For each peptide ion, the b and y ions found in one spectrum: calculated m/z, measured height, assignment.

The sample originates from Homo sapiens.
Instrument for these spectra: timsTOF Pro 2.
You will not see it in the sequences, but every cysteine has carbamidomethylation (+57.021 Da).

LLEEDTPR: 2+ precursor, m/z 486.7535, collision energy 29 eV
227.175	4	b2
272.172	9	y2
373.219	9	y3
485.261	6	b4
488.246	18	y4
600.288	8	b5
617.289	24	y5
746.332	100	y6
859.416	11	y7

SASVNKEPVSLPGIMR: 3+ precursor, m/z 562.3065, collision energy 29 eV
573.318	100	y5
587.315	39	b6
686.402	31	y6
716.357	72	b7
773.434	45	y7
872.502	15	y8
912.479	9	b9
969.555	42	y9
999.511	48	b10

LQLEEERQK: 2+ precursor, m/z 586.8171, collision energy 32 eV
242.150	23	b2
355.234	14	b3
431.272	39	y3
560.315	24	y4
689.358	47	y5
818.400	100	y6
898.463	6	b7
931.484	73	y7
1026.521	10	b8
1059.543	41	y8

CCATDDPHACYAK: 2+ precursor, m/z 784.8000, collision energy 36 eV
321.069	100	b2
392.106	54	b3
493.153	37	b4
541.244	66	y4
608.180	41	b5
612.281	64	y5
723.207	18	b6
749.340	53	y6
846.393	85	y7
957.319	22	b8
961.420	48	y8
1028.356	30	b9
1076.447	48	y9
1177.494	45	y10
1248.531	21	y11

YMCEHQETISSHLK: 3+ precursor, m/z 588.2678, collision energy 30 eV
295.111	21	b2
397.256	32	y3
455.142	25	b3
484.288	41	y4
489.676	69	b7^2+
571.320	51	y5
590.309	88	y10^2+
654.831	40	y11^2+
684.404	32	y6
721.243	36	b5
734.846	100	y12^2+
785.452	27	y7
800.366	51	y13^2+
849.302	37	b6
914.494	57	y8
978.344	29	b7
1042.553	5	y9
1079.392	27	b8
1179.612	26	y10
1192.476	27	b9

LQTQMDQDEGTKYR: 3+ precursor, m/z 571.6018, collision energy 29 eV
242.150	29	b2
312.677	100	y5^2+
343.198	38	b3
466.277	28	y3
471.256	40	b4
498.741	74	y8^2+
556.254	89	y9^2+
567.325	36	y4
621.775	50	y10^2+
624.346	81	y5
685.804	75	y11^2+
736.328	99	y12^2+
753.389	50	y6
800.357	57	y13^2+
868.416	56	y7
996.474	22	y8
1111.501	57	y9
1242.542	34	y10

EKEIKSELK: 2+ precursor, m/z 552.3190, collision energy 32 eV
387.187	60	b3
389.239	73	y3
476.271	100	y4
604.366	79	y5
715.398	47	b6
717.451	82	y6
846.493	78	y7
957.525	90	b8

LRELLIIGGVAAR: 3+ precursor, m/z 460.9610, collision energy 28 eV
416.262	35	y4
473.283	25	y5
512.319	26	b4
530.305	100	y6
625.403	41	b5
643.389	66	y7
738.487	27	b6
756.473	29	y8
851.571	22	b7

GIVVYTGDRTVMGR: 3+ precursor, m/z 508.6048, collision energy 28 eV
360.203	57	y6^2+
363.181	30	y3
369.250	28	b4
446.227	51	y8^2+
496.751	64	y9^2+
563.297	12	y5
578.282	91	y10^2+
627.817	87	y11^2+
677.351	100	y12^2+
961.510	32	b9

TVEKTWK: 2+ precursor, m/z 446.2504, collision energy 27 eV
333.192	42	y2
434.240	100	y3
559.309	54	b5
562.335	68	y4
691.377	88	y5
790.446	36	y6

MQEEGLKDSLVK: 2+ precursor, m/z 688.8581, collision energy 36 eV
446.297	100	y4
561.324	91	y5
689.419	39	y6
802.503	34	y7
859.525	51	y8
988.567	69	y9
1018.451	52	b9
1117.610	64	y10